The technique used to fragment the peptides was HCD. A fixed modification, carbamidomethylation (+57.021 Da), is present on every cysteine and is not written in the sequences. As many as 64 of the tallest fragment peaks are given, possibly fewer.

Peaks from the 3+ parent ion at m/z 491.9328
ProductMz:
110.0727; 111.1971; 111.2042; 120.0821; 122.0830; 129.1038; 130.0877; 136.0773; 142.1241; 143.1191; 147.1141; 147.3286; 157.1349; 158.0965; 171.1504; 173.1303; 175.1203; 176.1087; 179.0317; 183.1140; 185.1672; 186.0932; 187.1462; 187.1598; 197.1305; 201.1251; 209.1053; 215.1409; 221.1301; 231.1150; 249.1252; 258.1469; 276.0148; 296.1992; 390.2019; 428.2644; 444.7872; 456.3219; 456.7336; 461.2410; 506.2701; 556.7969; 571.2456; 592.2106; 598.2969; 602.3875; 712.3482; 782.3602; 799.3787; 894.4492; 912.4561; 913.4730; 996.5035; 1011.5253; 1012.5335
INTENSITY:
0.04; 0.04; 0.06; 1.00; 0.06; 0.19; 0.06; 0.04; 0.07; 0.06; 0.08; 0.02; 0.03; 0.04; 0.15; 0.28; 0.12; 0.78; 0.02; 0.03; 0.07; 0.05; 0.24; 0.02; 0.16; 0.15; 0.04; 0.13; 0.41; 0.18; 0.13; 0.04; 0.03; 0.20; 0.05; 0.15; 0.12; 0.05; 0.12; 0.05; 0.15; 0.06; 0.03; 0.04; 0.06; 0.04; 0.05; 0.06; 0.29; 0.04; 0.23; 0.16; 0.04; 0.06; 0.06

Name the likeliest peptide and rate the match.
FTLTVLSNHANEK (prob. 0.99)

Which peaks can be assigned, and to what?
147.1141	y1 +K
390.2019	y3 +NE
461.2410	y4 +A
598.2969	y5 +H
712.3482	y6 +N
799.3787	y7 +S
912.4561	y8 +L
456.7336	y8 2+
1011.5253	y9 +V
506.2701	y9 2+
556.7969	y10 2+ +T
249.1252	b2 +FT
129.1038	y1-H2O
130.0877	y1-NH3
258.1469	y2-H2O
782.3602	y7-NH3
894.4492	y8-H2O
231.1150	b2-H2O
221.1301	a2
173.1303	int TV-CO
183.1140	int TV-H2O
187.1462	int TL-CO
197.1305	int TL-H2O
201.1251	int TV
209.1053	int HA
215.1409	int TL
110.0727	Imm-H
120.0821	Imm-F
1012.5335	y9 isotope